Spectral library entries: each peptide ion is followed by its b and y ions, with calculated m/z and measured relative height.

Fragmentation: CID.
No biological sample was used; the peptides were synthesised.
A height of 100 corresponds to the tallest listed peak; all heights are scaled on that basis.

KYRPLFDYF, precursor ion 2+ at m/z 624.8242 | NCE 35
329.150,"28" (y2);329.705,"4" (b5++);403.240,"4" (b6++);444.177,"1" (y3);448.267,"25" (b3)
460.753,"44" (b7++);542.285,"100" (b8++);591.245,"3" (y4);658.404,"10" (b5);801.382,"18" (y6)
805.472,"18" (b6);920.499,"54" (b7);957.483,"7" (y7);1083.562,"10" (b8);1120.546,"17" (y8)

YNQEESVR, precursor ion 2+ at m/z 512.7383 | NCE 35
175.119,"23" (y1);245.635,"2" (y4++);274.187,"8" (y2);278.114,"36" (b2);361.219,"36" (y3)
374.185,"16" (y6++);406.172,"13" (b3);431.207,"24" (y7++);490.262,"51" (y4);535.215,"10" (b4)
619.305,"59" (y5);664.257,"11" (b5);747.363,"100" (y6);751.289,"2" (b6);850.358,"8" (b7)
861.406,"12" (y7)

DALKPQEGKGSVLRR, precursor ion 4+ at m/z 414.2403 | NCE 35
175.119,"3" (y1);187.071,"10" (b2);272.190,"1" (y4++);291.519,"32" (y8+++);300.155,"2" (b3)
344.217,"15" (y6++);377.219,"1" (y10+++);391.706,"1" (b7++);404.219,"9" (b12+++);408.264,"3" (y7++)
436.775,"18" (y8++);452.269,"60" (y12+++);484.264,"5" (b9++);489.963,"100" (y13+++);493.947,"4" (b14+++)
501.296,"16" (y9++);513.642,"11" (y14+++);565.325,"10" (y10++);605.825,"4" (b12++);613.852,"54" (y11++)
653.362,"1" (b6);782.404,"3" (b7)

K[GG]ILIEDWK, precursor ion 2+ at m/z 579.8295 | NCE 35
289.134,"2" (y4++);333.192,"76" (y2);345.676,"2" (y5++);356.229,"30" (b2);402.219,"2" (y6++)
413.737,"3" (b6++);448.219,"20" (y3);458.761,"3" (y7++);469.313,"39" (b3);506.777,"9" (b7++)
690.346,"45" (y5);711.440,"14" (b5);803.430,"100" (y6);826.467,"69" (b6);916.514,"6" (y7)
1012.546,"12" (b7)

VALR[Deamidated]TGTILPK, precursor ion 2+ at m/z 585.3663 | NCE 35
171.113,"2" (b2);244.166,"46" (y2);284.197,"13" (b3);357.250,"37" (y3);441.282,"17" (b4)
443.771,"5" (y8++);470.334,"5" (y4);500.314,"100" (y9++);535.832,"10" (y10++);542.330,"7" (b5)
571.381,"6" (y5);628.403,"37" (y6);700.399,"1" (b7);729.451,"86" (y7);813.483,"15" (b8)
886.536,"23" (y8);926.567,"40" (b9);999.620,"9" (y9);1023.620,"2" (b10)

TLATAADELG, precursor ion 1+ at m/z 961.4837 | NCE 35
458.261,"2" (b5);504.230,"2" (y5);529.298,"4" (b6);575.267,"3" (y6);644.325,"13" (b7)
676.315,"6" (y7);747.352,"5" (y8);773.368,"40" (b8);886.452,"100" (b9)

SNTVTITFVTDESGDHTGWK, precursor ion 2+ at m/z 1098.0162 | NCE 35
390.214,"7" (y3);402.198,"2" (b4);491.261,"7" (y4);503.246,"8" (b5);616.330,"8" (b6)
628.320,"24" (y5);666.297,"2" (y12++);717.378,"5" (b7);739.831,"2" (y13++);743.347,"7" (y6)
790.355,"3" (y14++);800.369,"20" (y7);846.897,"18" (y15++);852.889,"1" (b16++);864.446,"5" (b8)
887.401,"35" (y8);897.421,"37" (y16++);903.413,"1" (b17++);931.924,"4" (b18++);946.955,"26" (y17++)
963.515,"10" (b9);997.479,"10" (y18++);1016.443,"48" (y9);1024.963,"6" (b19++);1054.500,"8" (y19++)
1064.562,"6" (b10);1131.470,"37" (y10);1179.589,"6" (b11);1232.518,"100" (y11);1308.632,"2" (b12)
1331.586,"81" (y12);1395.664,"3" (b13);1452.685,"2" (b14);1478.655,"64" (y13);1567.712,"4" (b15)
1579.702,"99" (y14);1692.786,"23" (y15);1704.771,"7" (b16);1793.834,"23" (y16);1805.819,"11" (b17)
1862.840,"5" (b18)